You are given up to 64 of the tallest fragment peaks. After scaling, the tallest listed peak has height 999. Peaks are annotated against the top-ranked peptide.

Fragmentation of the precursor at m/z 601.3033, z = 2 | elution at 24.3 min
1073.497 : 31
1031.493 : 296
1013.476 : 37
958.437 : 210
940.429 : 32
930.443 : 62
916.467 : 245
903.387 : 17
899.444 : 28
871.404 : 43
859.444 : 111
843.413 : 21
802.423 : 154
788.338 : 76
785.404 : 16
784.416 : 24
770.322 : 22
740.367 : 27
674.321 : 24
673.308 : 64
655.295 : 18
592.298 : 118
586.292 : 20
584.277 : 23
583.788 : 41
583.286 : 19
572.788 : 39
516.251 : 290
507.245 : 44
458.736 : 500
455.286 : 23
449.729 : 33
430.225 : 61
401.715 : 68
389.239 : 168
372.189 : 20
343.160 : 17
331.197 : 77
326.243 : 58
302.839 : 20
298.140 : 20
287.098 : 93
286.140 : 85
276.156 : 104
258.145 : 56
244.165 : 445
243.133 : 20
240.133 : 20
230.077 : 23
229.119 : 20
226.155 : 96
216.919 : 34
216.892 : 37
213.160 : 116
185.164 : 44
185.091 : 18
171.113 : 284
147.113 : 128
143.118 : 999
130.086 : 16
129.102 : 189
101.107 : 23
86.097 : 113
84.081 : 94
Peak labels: 84.081 (K-NH3 immonium) | 86.097 (L/I immonium) | 101.107 (K immonium) | 129.102 (y1-H2O) | 130.086 (y1-NH3) | 143.118 (a2) | 147.113 (y1) | 171.113 (b2) | 185.091 (internal PS) | 226.155 (y2-H2O) | 229.119 (internal IN[Deamidated]) | 230.077 (internal N[Deamidated]GG) | 244.165 (y2) | 258.145 (a3) | 286.140 (b3) | 331.197 (y3) | 343.160 (b4) | 401.715 (y7++) | 430.225 (y8++) | 449.729 (y9-H2O++) | 458.736 (y9++) | 507.245 (y10-H2O++) | 516.251 (y10++) | 572.788 (y11++) | 592.298 (p-H2O++) | 740.367 (b8) | 784.416 (y7-H2O) | 785.404 (y7-NH3) | 802.423 (y7) | 843.413 (a9) | 859.444 (y8) | 871.404 (b9) | 899.444 (y9-NH3) | 916.467 (y9) | 930.443 (a10) | 940.429 (b10-H2O) | 958.437 (b10) | 1013.476 (y10-H2O) | 1031.493 (y10)
Hits:
1) GIN[Deamidated]GGPSRMSPK 0.99
Mods: deamidation on N3; Chemical formula: C49H84N16O17S; Calculated mass: 1200.5921 Da; Bonds covered: 9 of 11; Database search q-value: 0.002; Protein match: Ataxin-2-like protein (Atxn2l, Q7TQH0); Location: 398-409; Neutral mass: 1200.592 Da; Residues whose order the peaks leave open: P6-R8

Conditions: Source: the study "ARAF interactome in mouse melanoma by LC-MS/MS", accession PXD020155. The material is from Mus musculus. The sample: strain: NRAS-mutated mouse melanoma cells; material: cultured melanoma cells; medium: HAM F-12 with 10% fetal bovine serum; extract: anti-ARAF immunoprecipitation, on-bead tryptic digest. Proteins were digested with trypsin. Which instrument and fragmentation? Q Exactive HF-X and HCD.